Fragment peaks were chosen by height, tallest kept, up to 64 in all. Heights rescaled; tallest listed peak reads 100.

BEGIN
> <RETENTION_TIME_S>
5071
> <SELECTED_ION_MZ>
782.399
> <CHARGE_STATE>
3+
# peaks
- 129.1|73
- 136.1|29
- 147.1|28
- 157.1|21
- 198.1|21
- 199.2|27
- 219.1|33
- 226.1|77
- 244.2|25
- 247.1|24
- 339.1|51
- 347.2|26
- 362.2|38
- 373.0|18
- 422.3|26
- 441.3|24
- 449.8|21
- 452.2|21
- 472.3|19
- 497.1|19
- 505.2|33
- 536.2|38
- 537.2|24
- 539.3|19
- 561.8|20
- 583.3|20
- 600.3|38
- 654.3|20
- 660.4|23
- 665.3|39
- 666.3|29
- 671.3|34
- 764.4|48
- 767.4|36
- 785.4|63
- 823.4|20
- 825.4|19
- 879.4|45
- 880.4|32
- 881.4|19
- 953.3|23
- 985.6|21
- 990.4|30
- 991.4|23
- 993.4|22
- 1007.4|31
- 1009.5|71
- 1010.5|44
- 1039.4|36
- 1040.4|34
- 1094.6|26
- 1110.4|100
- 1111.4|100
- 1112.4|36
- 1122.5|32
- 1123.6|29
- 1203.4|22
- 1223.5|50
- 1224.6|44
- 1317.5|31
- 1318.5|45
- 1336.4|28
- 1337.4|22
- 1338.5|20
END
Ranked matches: {"ALKDENLPQLLCQDVENFQK": "near certain"}
Chemical formula: C102H165N27O34S
Calculated monoisotopic mass: 2344.1733 Da
Explained intensity: 45%
Cleavages seen: 12 of 19
Neutral mass: 2344.175 Da
Fragment matches: 1110.4 = y9 | 129.1 = y1-H2O | 1009.5 = b9 | 1223.5 = y10 | 764.4 = y6 | 879.4 = y7 | 1010.5 = b9 13C | 1224.6 = y10 13C | 665.3 = y5 | 536.2 = y4 | 767.4 = b7-NH3 | 671.3 = b6 | 505.2 = b9++ | 1122.5 = b10 | 880.4 = y7 13C | 1007.4 = y8 | 990.4 = y8-NH3 | 147.1 = y1 | 422.3 = y3 | 441.3 = b8++ | 991.4 = y8-NH3 13C | 157.1 = a2 or b3++ | 654.3 = b6-NH3 | 561.8 = b10++ | 539.3 = b5-H2O

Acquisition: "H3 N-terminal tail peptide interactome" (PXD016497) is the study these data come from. This sample is of Xenopus laevis origin. Recorded for this sample: material: egg extract; extract: biotinylated H3.3 N-terminal tail peptide pull-down, streptavidin beads. The digest was prepared with trypsin. Instrument used: Orbitrap Fusion. Fragmentation used: HCD. The fragment scans are low resolution (about ±0.5 m/z).